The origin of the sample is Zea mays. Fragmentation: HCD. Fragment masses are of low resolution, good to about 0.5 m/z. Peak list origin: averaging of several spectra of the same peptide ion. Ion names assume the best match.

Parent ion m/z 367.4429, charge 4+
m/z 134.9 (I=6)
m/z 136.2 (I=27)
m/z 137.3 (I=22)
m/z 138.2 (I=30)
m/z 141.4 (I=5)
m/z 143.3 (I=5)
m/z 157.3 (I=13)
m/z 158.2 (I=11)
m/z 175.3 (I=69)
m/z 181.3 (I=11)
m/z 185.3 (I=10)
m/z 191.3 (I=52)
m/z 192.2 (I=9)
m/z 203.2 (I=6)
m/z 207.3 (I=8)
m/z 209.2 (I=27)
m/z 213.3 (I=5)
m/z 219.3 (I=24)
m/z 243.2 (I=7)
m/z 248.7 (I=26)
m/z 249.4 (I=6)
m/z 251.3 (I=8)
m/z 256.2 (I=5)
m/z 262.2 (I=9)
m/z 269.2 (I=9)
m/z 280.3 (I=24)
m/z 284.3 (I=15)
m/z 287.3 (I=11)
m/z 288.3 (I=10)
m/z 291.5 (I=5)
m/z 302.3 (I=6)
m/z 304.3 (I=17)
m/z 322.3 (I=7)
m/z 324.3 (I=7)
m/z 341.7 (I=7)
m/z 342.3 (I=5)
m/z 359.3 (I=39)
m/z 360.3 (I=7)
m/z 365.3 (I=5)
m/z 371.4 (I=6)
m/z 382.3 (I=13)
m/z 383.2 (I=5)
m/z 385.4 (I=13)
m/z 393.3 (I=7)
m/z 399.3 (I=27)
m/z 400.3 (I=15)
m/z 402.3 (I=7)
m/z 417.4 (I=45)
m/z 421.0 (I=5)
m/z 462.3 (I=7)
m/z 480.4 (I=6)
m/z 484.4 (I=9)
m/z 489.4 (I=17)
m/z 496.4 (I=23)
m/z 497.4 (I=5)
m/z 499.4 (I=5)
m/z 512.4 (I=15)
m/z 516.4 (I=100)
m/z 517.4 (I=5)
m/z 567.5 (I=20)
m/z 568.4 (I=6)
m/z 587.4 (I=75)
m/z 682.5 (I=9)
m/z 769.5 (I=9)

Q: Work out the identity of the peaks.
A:
143.3 → b2
175.3 → y1
248.7 → y4(2+)
262.2 → b3-H2O
280.3 → b3
284.3 → y5(2+)
288.3 → y2
359.3 → y3
360.3 → y3 M+1
385.4 → y7(2+)
421.0 → y8(2+)
462.3 → b5-H2O
480.4 → b5
496.4 → y4
497.4 → y4 M+1
567.5 → y5
568.4 → y5 M+1
682.5 → y6
769.5 → y7

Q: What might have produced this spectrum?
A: AAHLSFASDAHALR
Certainty: confident, 99%

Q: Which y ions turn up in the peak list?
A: y1, y2, y3, y4, y5, y6, y7 and y8.

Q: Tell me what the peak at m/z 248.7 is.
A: m/z 248.7: y4(2+), the last 4 residues (HALR), charge 2+.

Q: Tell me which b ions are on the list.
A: b2, b3 and b5.